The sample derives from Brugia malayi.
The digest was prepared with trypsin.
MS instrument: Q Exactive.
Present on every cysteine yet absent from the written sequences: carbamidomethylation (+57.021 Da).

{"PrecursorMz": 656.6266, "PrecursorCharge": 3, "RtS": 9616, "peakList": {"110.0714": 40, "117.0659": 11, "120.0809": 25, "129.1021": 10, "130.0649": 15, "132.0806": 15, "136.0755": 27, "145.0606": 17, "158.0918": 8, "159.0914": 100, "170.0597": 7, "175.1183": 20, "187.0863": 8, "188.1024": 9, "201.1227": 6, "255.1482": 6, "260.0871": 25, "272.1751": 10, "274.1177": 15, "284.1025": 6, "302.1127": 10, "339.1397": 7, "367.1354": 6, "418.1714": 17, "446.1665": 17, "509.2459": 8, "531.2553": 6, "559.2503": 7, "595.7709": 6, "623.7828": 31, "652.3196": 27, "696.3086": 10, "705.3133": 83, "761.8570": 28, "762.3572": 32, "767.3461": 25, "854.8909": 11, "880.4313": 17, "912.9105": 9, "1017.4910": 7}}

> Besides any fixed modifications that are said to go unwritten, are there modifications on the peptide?
No, nothing to report.

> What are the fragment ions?
175.1183 is y1 +R | 652.3196 is y5 | 767.3461 is y6 +D | 880.4313 is y7 +L | 1017.4910 is y8 +H | 509.2459 is y8++ | 623.7828 is y11++ +GGD | 705.3133 is y12++ +Y | 761.8570 is y13++ +I | 854.8909 is y14++ +W | 145.0606 is b2 +SG | 260.0871 is b3 +D | 446.1665 is b4 +W | 559.2503 is b5 +I | 158.0918 is y1-NH3 | 696.3086 is y12-H2O++ | 117.0659 is a2 | 418.1714 is a4 | 531.2553 is a5 | 274.1177 is int(SW) | 302.1127 is int(DW) | 367.1354 is int(GGDH) | 110.0714 is imm. H | 120.0809 is imm. F | 136.0755 is imm. Y | 159.0914 is imm. W | 762.3572 is y13++ M+1

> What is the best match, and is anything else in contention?
SGDWIYGGDHLDGFSWR
Probability: 99%